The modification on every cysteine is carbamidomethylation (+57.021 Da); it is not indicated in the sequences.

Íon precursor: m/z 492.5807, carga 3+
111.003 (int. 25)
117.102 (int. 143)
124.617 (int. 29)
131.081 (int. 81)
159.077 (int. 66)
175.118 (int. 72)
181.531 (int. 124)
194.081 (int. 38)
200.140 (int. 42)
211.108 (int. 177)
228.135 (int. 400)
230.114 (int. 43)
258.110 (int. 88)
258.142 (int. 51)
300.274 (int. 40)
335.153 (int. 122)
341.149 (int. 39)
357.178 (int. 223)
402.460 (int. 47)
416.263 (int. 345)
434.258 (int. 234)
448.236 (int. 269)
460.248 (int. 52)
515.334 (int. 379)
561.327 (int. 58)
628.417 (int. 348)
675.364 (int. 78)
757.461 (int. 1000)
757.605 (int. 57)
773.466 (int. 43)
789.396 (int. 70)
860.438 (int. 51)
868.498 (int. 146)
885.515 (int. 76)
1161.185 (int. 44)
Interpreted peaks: y1 at 175.118; y2 at 335.153; y3 at 448.236; y4 at 561.327; y5 at 675.364; y6 at 789.396; y7 at 860.438; b2 at 159.077; b3 at 258.142; a2 at 131.081
Possible peptides:
- SAVETQANNLICR (99%)
Elemental formula: C59H102N20O22S; Explained intensity: 18%; Protein match: Zinc finger protein 217 (ZNF217, O75362); Organism: Homo sapiens; Measured neutral mass: 1474.720 Da; Order not fixed by the main ion series: S1-A2, E4-Q6
Further peaks fit a co-eluting peptide: VQEIVGALR (2+), giving b2 at 228.135; b3 at 357.178; y4 at 416.263; y5 at 515.334; y6 at 628.417; y7 at 757.461; y8 at 885.515

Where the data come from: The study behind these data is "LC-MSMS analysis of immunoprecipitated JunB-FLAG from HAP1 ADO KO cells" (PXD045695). This one is from Homo sapiens. The study asks whether N-terminal cysteine proteins are acetylated by NatA or oxidised by the oxygen-sensing enzyme ADO. Here, FLAG-tagged JunB was immunoprecipitated from ADO knockout HAP1 cells treated with control siRNA or siRNA against NAA10 or NAA20, with two biological replicates each. The JunB N-terminal acetylation status was then determined by LC-MS/MS. Sample conditions: strain: HAP1; material: cells; genotype: ADO knockout, transfected with JUNB-FLAG plasmid; health: chronic myelogenous leukemia derived cell line; treatment: non-targeting control siRNA; dose: 25 nM siRNA; medium: IMDM; extract: JUNB-FLAG immunoprecipitation (Flag-Trap), Arg-C digest. Mass spectrometer Orbitrap Eclipse, fragmentation HCD.